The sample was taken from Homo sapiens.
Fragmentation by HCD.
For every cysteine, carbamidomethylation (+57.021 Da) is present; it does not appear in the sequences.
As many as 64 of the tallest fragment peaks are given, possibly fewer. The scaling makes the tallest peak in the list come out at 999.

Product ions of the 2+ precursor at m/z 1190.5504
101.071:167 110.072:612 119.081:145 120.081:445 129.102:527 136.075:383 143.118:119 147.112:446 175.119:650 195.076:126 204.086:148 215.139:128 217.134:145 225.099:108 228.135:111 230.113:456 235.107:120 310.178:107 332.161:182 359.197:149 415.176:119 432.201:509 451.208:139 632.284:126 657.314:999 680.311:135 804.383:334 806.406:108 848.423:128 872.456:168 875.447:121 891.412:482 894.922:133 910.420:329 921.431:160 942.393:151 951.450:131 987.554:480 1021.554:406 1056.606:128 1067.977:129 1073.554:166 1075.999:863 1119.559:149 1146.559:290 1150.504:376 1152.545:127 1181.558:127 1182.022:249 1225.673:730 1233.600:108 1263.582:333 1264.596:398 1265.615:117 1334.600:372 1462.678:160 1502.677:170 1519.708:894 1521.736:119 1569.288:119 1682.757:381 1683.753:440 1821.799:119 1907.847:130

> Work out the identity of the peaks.
- y1+ +R, 175.119
- y3+ +PC, 432.201
- y5+ +PQ, 657.314
- y6+ +F, 804.383
- y7+ +S, 891.412
- y9+ +CV, 1150.504
- y10+ +L, 1263.582
- y12+ +QA, 1462.678
- y13+ +G, 1519.708
- y14+ +Y, 1682.757
- y15++ +H, 910.420
- y18++ +PFS, 1075.999
- b2+ +TQ, 230.113
- y3-NH3+, 415.176
- y13-NH3+, 1502.677
- b6-H2O+, 680.311
- precursor-H2O++, 1181.558
- precursor-NH3++, 1182.022
- int(SH), 225.099
- int(FS), 235.107
- int(PFS), 332.161
- int(PFSHY), 632.284
- imm(Q), 101.071
- imm(H), 110.072
- imm(F), 120.081
- imm(Y), 136.075
- y10+ isotope, 1264.596
- y14+ isotope, 1683.753

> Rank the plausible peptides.
TQPFSHYGQALCVSFPQPCR [99%]

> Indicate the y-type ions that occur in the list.
y1, y3, y5, y6, y7, y9, y10, y12, y13, y14, y15 and y18.

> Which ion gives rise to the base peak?
The peak at m/z 657.314 is y5+: the last 5 residues (PQPCR), charge 1+.

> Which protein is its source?
Aminopeptidase B (RNPEP, Q9H4A4), residues 112 to 131.